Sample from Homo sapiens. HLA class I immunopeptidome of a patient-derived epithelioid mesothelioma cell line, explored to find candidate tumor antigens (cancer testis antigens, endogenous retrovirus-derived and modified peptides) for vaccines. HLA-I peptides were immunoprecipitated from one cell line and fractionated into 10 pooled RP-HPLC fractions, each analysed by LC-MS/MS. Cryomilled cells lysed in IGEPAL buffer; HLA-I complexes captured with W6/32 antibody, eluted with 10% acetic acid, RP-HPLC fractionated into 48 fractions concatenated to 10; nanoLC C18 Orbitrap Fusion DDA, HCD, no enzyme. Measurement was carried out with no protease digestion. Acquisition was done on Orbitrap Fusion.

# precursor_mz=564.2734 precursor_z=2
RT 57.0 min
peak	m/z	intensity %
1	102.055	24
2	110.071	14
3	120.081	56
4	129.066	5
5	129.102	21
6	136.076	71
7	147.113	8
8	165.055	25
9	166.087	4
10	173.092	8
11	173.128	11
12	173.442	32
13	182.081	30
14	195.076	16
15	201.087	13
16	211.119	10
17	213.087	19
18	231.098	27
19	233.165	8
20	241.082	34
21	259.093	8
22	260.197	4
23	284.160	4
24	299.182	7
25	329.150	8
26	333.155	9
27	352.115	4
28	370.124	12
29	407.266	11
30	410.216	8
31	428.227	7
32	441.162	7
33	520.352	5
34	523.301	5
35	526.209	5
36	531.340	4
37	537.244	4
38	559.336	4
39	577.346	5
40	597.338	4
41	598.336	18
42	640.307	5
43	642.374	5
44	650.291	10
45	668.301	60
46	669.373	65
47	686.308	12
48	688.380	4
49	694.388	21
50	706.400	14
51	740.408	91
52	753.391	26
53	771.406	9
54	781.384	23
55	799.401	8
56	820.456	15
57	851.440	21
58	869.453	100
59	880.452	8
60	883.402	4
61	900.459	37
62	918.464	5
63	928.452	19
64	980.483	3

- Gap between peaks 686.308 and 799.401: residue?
  The residue matching the gap of 113.093 is leucine or isoleucine (L/I), residue mass 113.084.

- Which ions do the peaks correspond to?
  a1: 102.06
imm. F: 120.08
imm. Y: 136.08
internal EA-28: 173.09
y1: 182.08
internal EA: 201.09
a2: 231.10
b2-18: 241.08
b2: 259.09
internal AAR: 299.18
y2: 329.15
b3-18: 370.12
internal EAAR: 428.23
b4-18: 441.16
y4: 598.34
b6-18: 668.30
y5: 669.37
b6: 686.31
y6: 740.41
a7: 771.41
b7-18: 781.38
b7: 799.40
y7-18: 851.44
y7: 869.45
b8-18: 928.45
y8-18: 980.48

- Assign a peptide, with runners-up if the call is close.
    EEEAARLFY | 99%

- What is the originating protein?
  Tribbles homolog 2 (TRIB2, Q92519), residues 149 to 157.

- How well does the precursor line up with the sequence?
  Computed m/z 564.2720, giving +2.4 ppm error.

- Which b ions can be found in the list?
  b2, b6 and b7.

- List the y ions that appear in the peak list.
  y1, y2, y4, y5, y6 and y7.